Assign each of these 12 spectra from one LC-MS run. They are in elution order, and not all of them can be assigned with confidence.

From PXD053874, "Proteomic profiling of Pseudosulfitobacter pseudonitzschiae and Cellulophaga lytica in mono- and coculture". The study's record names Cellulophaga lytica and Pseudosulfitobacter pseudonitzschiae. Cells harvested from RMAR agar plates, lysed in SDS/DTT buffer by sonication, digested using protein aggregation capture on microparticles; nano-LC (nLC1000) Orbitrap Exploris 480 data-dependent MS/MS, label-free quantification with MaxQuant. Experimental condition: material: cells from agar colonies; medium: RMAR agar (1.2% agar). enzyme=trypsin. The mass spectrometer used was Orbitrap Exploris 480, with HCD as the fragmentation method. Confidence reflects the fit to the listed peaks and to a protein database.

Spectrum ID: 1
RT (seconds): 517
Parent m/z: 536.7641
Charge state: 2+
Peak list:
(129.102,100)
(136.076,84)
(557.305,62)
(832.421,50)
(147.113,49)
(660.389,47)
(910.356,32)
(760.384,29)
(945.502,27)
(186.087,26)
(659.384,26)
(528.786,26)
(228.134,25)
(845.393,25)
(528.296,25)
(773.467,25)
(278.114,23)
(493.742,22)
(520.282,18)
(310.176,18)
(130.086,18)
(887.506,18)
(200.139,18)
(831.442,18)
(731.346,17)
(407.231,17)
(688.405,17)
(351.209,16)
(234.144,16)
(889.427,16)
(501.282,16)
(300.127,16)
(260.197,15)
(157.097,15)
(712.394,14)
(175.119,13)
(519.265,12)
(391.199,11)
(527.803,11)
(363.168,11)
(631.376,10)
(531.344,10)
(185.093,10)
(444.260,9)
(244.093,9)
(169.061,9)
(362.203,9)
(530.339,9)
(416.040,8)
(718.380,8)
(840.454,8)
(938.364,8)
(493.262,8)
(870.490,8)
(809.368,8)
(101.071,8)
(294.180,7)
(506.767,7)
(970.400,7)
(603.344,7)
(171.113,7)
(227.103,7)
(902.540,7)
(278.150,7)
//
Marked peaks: 175.12 = y1 +R, 557.31 = y5, 731.35 = y6 +C[+71.0371], 845.39 = y7 +N, 228.13 = b2 +LN, 200.14 = a2
Sequence: LNNC[+71.0371]PTSPR (prob. 0.90)
Species: Cellulophaga lytica
Probable co-eluting peptide: KLNDQLQSK (2+), giving 147.11 = y1, 234.14 = y2, 362.20 = y3, 603.34 = y5, 712.39 = b6, 832.42 = y7, 840.45 = b7, 945.50 = y8

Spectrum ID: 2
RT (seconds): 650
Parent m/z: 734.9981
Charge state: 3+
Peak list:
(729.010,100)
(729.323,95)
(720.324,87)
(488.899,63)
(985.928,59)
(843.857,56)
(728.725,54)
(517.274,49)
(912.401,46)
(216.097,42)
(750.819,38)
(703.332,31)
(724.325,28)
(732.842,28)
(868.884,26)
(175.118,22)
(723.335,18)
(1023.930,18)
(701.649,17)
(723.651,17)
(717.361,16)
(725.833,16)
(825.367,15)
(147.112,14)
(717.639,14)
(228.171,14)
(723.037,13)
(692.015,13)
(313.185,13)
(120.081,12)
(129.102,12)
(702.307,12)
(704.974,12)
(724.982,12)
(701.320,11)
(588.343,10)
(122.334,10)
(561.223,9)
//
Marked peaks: 175.12 = y1 +R, 517.27 = y5, 703.33 = y7 +GE, 732.84 = y13^2, 216.10 = b2 +TN, 750.82 = b13^2, 843.86 = b15^2 +GE, 724.33 = y13-NH3^2, 825.37 = y15-NH3^2, 868.88 = y16-NH3^2, 912.40 = y17-NH3^2, 985.93 = y18-NH3^2, 729.32 = precursor-NH3^3, 120.08 = Imm-F
Sequence: TNFSSSDNRGYRDGEPGSTR (prob. 0.85); else none of these (prob. 0.15)
Modifications: none
Molecular formula: C88H135N31O36
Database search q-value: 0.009
Species: Cellulophaga lytica

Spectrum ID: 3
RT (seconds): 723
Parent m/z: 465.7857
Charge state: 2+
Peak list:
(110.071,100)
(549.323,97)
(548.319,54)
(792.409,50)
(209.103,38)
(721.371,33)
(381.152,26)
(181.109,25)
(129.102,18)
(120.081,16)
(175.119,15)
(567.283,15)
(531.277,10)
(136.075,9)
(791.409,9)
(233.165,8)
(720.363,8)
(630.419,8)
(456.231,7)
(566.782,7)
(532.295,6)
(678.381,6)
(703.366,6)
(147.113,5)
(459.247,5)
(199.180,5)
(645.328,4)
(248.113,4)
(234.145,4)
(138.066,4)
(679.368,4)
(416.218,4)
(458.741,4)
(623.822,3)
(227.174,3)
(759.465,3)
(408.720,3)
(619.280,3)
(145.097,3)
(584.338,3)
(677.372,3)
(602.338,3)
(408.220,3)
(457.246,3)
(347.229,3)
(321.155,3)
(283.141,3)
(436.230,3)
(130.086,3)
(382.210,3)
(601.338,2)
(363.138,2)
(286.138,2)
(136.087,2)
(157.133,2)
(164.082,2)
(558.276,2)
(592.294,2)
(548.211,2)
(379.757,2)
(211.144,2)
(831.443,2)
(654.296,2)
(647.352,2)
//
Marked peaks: 147.11 = y1 +K, 234.15 = y2 +S, 347.23 = y3 +I, 630.42 = y6 +VAI, 379.76 = y7^2 +K, 584.34 = b6, 129.10 = y1-H2O, 130.09 = y1-NH3, 283.14 = b3-H2O, 382.21 = b4-H2O
Sequence: GDKVAIISK (prob. 0.75); else none of these (prob. 0.25)
Probable co-eluting peptide: HAGDPLYR (2+), giving 175.12 = y1, 209.10 = b2, 381.15 = b4, 548.32 = y4, 720.36 = y6, 791.41 = y7

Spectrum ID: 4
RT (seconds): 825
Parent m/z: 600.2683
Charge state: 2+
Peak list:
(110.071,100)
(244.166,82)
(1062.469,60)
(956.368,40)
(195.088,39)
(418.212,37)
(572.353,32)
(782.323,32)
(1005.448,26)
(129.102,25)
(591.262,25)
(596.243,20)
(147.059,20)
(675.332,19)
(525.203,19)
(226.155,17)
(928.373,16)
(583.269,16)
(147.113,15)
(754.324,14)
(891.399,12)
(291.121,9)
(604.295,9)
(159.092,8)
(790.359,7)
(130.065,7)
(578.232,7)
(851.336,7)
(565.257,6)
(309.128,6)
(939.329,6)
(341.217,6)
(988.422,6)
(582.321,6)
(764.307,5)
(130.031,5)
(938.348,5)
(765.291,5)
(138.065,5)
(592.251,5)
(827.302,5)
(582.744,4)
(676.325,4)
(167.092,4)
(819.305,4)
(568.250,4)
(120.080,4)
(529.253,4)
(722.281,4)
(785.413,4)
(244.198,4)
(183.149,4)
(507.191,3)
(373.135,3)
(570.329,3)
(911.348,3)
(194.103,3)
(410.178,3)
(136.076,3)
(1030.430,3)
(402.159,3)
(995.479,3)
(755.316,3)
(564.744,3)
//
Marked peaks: 147.11 = y1 +K, 244.17 = y2 +P, 418.21 = y3 +C[+71.0371], 604.30 = y4 +W, 675.33 = y5 +A, 790.36 = y6 +D, 891.40 = y7 +T, 1005.45 = y8 +N, 1062.47 = y9 +G, 195.09 = b2 +HG, 309.13 = b3 +N, 410.18 = b4 +T, 525.20 = b5 +D, 596.24 = b6 +A, 782.32 = b7 +W, 956.37 = b8 +C[+71.0371], 129.10 = y1-H2O, 226.16 = y2-H2O, 988.42 = y8-NH3, 291.12 = b3-H2O, 507.19 = b5-H2O, 578.23 = b6-H2O, 764.31 = b7-H2O, 765.29 = b7-NH3, 167.09 = a2, 568.25 = a6, 754.32 = a7, 928.37 = a8, 591.26 = precursor-H2O^2, 402.16 = int(NTDA), 110.07 = Imm-H, 159.09 = Imm-W
Sequence: HGNTDAWC[+71.0371]PK (prob. 0.90)
Species: Cellulophaga lytica

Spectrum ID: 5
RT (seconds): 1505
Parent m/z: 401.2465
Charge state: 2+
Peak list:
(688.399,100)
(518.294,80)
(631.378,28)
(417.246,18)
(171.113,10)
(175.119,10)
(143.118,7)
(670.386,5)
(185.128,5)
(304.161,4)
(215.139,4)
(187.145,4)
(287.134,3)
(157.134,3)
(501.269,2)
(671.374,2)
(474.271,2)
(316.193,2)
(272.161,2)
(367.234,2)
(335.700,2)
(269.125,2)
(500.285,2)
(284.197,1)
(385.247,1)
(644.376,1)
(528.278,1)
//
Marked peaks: 175.12 = y1 +R, 304.16 = y2 +E, 417.25 = y3 +L, 518.29 = y4 +T, 631.38 = y5 +I, 316.19 = y5^2, 688.40 = y6 +G, 171.11 = b2 +LG, 284.20 = b3 +I, 385.25 = b4 +T, 287.13 = y2-NH3, 500.29 = y4-H2O, 501.27 = y4-NH3, 670.39 = y6-H2O, 671.37 = y6-NH3, 335.70 = y6-H2O^2, 367.23 = b4-H2O, 143.12 = a2, 187.15 = int(IT-CO), 215.14 = int(IT), 272.16 = int(GIT)
Sequence: LGITLER (prob. 0.99)
Modifications: none
Molecular formula: C35H64N10O11
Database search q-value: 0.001
Species: Cellulophaga lytica

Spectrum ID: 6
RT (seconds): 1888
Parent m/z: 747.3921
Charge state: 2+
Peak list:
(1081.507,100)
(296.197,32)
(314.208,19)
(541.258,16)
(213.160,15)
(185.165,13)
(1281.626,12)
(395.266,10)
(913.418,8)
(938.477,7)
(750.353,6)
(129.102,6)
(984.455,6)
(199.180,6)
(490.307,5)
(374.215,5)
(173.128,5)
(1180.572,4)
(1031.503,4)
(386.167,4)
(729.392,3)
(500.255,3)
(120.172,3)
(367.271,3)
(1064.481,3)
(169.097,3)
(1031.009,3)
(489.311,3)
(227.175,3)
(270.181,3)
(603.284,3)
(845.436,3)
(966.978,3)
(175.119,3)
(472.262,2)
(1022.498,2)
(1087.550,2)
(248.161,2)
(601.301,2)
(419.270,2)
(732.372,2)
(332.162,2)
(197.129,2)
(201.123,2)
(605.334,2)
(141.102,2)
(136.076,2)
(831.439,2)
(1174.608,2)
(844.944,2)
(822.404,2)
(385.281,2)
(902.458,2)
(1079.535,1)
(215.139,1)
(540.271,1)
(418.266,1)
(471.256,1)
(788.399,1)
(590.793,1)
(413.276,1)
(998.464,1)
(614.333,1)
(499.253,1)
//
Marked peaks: no ion series assigned
Sequence: no reliable match

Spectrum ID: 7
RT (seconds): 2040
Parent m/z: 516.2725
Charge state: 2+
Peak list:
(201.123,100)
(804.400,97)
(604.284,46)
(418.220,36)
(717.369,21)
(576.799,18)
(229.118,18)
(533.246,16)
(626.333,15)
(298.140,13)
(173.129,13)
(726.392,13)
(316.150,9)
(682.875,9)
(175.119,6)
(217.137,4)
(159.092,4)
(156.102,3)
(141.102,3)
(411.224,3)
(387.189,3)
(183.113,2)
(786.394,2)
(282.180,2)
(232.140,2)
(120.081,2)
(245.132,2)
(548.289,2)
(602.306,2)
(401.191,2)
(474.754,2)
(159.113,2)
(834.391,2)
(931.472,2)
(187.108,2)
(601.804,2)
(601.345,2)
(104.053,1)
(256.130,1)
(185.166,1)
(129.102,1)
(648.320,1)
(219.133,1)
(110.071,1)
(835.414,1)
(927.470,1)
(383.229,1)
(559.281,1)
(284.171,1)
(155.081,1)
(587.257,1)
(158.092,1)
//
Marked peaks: no ion series assigned
Sequence: not identified

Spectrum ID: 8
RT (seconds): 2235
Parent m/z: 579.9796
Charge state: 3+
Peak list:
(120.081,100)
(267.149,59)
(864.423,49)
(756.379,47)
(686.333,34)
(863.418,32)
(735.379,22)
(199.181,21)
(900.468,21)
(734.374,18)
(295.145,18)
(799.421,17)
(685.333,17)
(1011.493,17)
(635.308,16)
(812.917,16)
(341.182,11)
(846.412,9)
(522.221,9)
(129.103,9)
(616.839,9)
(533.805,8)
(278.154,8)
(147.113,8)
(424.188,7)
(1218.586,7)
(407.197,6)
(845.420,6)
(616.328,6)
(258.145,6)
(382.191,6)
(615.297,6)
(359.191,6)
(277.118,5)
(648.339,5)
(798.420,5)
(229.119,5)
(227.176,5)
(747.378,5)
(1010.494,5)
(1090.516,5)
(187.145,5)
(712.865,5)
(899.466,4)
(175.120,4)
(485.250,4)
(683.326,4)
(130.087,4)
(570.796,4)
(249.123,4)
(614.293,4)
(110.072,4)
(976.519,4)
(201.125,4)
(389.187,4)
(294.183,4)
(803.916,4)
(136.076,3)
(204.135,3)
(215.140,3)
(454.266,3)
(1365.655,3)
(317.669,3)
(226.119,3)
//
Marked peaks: 147.11 = y1 +K, 294.18 = y2 +F, 533.81 = y8^2, 648.34 = y10^2 +ND, 712.87 = y11^2 +E, 756.38 = y12^2 +S, 812.92 = y13^2 +L, 227.18 = b2 +LL, 129.10 = y1-H2O, 130.09 = y1-NH3, 747.38 = y12-H2O^2, 803.92 = y13-H2O^2, 199.18 = a2, 485.25 = int(NDVR), 120.08 = Imm-F
Sequence: LLSENDVRFLEQFK (prob. 0.95)
Modifications: none
Molecular formula: C79H124N20O24
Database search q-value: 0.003
Species: Cellulophaga lytica

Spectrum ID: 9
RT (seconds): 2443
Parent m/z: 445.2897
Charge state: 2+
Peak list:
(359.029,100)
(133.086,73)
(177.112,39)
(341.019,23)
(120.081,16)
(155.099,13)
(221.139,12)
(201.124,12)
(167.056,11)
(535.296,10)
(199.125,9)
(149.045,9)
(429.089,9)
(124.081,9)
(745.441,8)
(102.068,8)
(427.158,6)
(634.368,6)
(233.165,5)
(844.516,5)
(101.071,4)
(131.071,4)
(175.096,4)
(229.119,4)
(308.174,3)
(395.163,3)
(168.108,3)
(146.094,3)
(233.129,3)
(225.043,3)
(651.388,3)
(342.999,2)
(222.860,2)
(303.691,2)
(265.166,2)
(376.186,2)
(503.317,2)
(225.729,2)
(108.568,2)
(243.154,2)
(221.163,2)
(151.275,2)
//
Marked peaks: no ion series assigned
Sequence: none found

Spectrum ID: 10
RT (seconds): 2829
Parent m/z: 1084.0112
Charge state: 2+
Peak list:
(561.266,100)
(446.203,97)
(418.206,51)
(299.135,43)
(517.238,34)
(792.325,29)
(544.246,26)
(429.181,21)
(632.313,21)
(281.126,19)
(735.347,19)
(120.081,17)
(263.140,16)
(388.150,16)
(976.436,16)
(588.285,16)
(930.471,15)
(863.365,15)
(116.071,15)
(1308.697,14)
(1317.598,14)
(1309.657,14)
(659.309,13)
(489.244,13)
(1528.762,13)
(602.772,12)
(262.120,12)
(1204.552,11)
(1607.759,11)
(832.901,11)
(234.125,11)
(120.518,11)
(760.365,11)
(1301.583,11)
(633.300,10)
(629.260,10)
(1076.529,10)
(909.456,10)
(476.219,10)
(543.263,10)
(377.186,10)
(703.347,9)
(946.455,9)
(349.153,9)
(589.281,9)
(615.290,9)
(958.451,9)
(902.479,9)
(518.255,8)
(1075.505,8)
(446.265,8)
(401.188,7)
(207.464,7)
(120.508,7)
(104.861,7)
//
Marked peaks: no ion series assigned
Sequence: unassigned

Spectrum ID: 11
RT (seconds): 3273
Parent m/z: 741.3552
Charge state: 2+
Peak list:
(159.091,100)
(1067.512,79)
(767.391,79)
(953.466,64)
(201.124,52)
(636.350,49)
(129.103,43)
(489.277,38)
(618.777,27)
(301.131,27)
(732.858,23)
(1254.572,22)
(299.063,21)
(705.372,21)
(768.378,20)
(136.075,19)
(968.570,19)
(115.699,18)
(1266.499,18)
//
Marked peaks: 489.28 = y5, 636.35 = y6 +F, 767.39 = y7 +M, 953.47 = y8 +W, 1067.51 = y9 +N, 618.78 = y10-NH3^2, 201.12 = a2, 301.13 = int(WN), 159.09 = Imm-W
Sequence: DIWNWMFAGVSR (prob. 0.90)
Modifications: none
Molecular formula: C69H96N18O17S
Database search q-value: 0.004
Species: Cellulophaga lytica

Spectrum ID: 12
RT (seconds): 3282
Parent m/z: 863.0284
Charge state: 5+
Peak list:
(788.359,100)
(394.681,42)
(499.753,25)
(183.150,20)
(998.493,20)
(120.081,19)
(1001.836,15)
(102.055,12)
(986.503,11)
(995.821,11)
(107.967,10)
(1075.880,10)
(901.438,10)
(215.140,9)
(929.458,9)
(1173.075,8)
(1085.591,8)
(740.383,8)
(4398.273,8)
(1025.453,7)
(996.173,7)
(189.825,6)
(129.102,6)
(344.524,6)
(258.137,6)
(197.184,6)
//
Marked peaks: 788.36 = y6, 394.68 = y6^2, 901.44 = y7 +L, 998.49 = y8 +P, 499.75 = y8^2, 129.10 = y1-H2O, 102.06 = a1, 215.14 = a2, 120.08 = Imm-F
Sequence: ELFYLDHFYELEKEFPNFKFYLALSEPLPEDNWK (prob. 0.60); else none of these (prob. 0.40)